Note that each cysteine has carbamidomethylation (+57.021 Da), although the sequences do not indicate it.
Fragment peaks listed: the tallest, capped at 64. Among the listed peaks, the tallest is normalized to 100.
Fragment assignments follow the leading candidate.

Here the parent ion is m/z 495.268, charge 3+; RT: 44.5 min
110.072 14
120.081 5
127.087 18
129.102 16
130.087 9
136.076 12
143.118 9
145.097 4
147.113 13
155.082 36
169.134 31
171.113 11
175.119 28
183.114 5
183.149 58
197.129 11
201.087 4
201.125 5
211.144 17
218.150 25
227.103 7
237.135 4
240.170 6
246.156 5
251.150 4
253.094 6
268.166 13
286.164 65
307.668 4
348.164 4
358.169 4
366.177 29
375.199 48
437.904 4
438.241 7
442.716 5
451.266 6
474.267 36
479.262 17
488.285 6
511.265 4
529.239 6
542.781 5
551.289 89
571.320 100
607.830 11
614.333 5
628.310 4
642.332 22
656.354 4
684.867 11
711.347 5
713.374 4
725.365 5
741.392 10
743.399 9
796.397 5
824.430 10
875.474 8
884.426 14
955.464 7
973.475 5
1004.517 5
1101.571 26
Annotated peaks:
175.119 y1
375.199 y3
474.267 y4
571.320 y5
286.164 y5^2
743.399 y7
366.177 b3
479.262 b4
741.392 b6
358.169 y3-17
348.164 b3-18
824.430 b7-18
201.125 a2
451.266 a4
169.134 internal PV-28
197.129 internal PV
201.087 internal AE
251.150 internal HL
253.094 internal DH
529.239 internal DHLY
110.072 imm H
136.076 imm Y
Suggested sequence: IDHLYVTAPVAER
Reliability: 0.99
PTMs: none; Molecular formula: C67H106N18O20; Calculated mass: 1482.7831 Da; Share of listed intensity explained: 47%; Bonds covered: 7 of 12; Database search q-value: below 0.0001; From protein: Exodeoxyribonuclease III (BHS09_25950, A0AAE6G365); Residues: 216-228; Precursor neutral mass: 1482.782 Da
Probable co-eluting peptide: LGPLPEQRPFEAK/3 at m/z 494.61, with y1 147.113, b2 171.113, y2 218.150, b3 268.166, y7 875.474, y8 1004.517, y9 1101.571

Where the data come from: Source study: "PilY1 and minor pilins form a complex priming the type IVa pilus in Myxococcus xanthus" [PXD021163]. The sample was sourced from Myxococcus xanthus DK 1622. Sample details: strain: DK1622 derivative. Proteolysis: trypsin. Spectra from Q Exactive.